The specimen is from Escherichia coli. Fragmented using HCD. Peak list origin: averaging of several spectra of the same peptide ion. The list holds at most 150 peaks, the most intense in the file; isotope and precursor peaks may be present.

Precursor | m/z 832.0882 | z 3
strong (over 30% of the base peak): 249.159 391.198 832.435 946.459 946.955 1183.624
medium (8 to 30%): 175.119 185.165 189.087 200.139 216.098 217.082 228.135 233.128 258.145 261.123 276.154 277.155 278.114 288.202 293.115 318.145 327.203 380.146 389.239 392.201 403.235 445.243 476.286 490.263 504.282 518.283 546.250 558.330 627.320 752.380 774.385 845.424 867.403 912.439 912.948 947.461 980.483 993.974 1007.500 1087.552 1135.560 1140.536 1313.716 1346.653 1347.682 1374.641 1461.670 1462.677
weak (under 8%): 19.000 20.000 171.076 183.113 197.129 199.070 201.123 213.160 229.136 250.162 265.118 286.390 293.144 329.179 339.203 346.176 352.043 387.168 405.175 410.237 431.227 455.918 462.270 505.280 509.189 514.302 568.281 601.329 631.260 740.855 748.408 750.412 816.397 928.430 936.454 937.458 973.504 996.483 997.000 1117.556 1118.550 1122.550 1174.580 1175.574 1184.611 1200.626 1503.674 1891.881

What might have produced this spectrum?
LYNIVPYGIDATGHIDYAD(me)LEK [99%]

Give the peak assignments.
m/z 249.159: a(2)
m/z 250.162: a(2) iso1
m/z 258.145: y(2)-H2O
m/z 276.154: y(2)
m/z 277.155: b(2)
m/z 318.145: internal PYG
m/z 327.203: internal NIV
m/z 389.239: y(3)
m/z 391.198: b(3)
m/z 392.201: b(3) iso1
m/z 431.227: internal PYGI
m/z 476.286: a(4)
m/z 490.263: internal YNIV
m/z 504.282: b(4)
m/z 505.280: b(4) iso1
m/z 518.283: y(4)
m/z 546.250: internal PYGID
m/z 752.380: y(6)
m/z 816.397: y(15)++
m/z 867.403: y(7)
m/z 937.458: y(17)-H2O++
m/z 946.459: y(17)++
m/z 946.955: y(17)++ iso1
m/z 947.461: y(17)++ iso2
m/z 980.483: y(8)
m/z 1117.556: y(9)
m/z 1118.550: y(9) iso1
m/z 1174.580: y(10)
m/z 1175.574: y(10) iso1
m/z 1346.653: y(12)
m/z 1461.670: y(13)
m/z 1462.677: y(13) iso1
m/z 1891.881: y(17)

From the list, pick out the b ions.
b2, b3 and b4.